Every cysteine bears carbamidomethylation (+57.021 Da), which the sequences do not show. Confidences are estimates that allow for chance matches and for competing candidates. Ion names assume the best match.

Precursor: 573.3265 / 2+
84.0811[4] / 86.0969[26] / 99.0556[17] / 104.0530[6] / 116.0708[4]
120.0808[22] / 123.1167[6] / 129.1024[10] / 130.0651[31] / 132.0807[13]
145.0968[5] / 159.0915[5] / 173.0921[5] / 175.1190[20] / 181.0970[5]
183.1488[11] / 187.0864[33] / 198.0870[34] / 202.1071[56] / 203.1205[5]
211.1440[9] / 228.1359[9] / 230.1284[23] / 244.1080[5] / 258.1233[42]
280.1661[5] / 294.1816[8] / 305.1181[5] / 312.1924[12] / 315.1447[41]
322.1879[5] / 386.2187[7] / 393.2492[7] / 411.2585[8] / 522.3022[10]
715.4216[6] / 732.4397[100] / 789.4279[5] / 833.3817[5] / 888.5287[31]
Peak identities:
y1 175.1190
y2 322.1879
y4 522.3022
y6 732.4397
y8 888.5287
b2 258.1233
b3 315.1447
a2 230.1284
internal PI-CO 183.1488
internal PI 211.1440
internal WG 244.1080
internal PIT-H2O 294.1816
internal PIT 312.1924
internal VPIT 411.2585
immonium L/I 86.0969
immonium F 120.0808
immonium W 159.0915
Candidate peptides:
* AWGVPITVFR 99%
Calculated mass: 1144.6393 Da | Intensity explained: 57%

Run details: This one is from Hyphomicrobium sp. MC8b. Cell pellets lysed in LDS buffer with bead beating; short SDS-PAGE, single gel band in-gel trypsin digestion; nanoLC C18 90-min gradient on Q Exactive HF, Top20 data-dependent HCD, label-free quantification. Experimental condition: strain: MC8b; material: cells; medium: mineral minimal medium; time: exponential phase; genome: PRJEB40967. Digestion of the proteins employed trypsin. Measured on Q Exactive HF.